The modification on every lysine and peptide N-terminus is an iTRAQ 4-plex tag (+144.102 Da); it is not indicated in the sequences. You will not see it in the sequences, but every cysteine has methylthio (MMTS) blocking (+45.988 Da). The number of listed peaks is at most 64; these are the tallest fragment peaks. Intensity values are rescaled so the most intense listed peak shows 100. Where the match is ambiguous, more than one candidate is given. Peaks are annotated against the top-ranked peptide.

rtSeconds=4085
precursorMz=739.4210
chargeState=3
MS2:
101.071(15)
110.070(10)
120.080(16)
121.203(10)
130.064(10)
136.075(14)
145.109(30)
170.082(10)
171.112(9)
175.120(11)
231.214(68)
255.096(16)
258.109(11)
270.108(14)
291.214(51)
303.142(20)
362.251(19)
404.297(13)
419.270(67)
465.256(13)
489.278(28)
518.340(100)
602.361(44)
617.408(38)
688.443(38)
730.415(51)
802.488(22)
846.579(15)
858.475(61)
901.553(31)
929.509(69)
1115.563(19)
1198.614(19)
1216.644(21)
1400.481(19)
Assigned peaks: 101.07 is imm. Q | 145.11 is tag ion | 171.11 is AV internal | 258.11 is AGE internal | 291.21 is y1 | 362.25 is y2 | 419.27 is y3 | 489.28 is b4 | 518.34 is y4 | 602.36 is b5 | 617.41 is y5 | 688.44 is y6 | 730.42 is b6 | 802.49 is y7 | 858.48 is b7 | 901.55 is y8 | 929.51 is b8 | 1115.56 is b10 | 1198.61 is b11-H2O
Interpretation: TGSVLQQAGETVVNAVVGAK
Match confidence: 0.99
Formula: C90[13C]6H166N26[15N]2O31
Mass error: -0.2 ppm
Share of listed intensity explained: 72%
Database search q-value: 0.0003
Measured neutral mass: 2215.241 Da

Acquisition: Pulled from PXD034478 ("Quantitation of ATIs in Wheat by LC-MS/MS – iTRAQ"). The study's record names Triticum aestivum and Triticum turgidum subsp. durum. Sample conditions: material: wholemeal flour (grain); extract: total extractable protein (50% 1-propanol, Tris-HCl, DTT), tryptic peptides; itraq mix: control cultivar (114, 116) and ATI-silenced line (115, 117). Cleavage enzyme: trypsin. The instrument used was Q Exactive HF.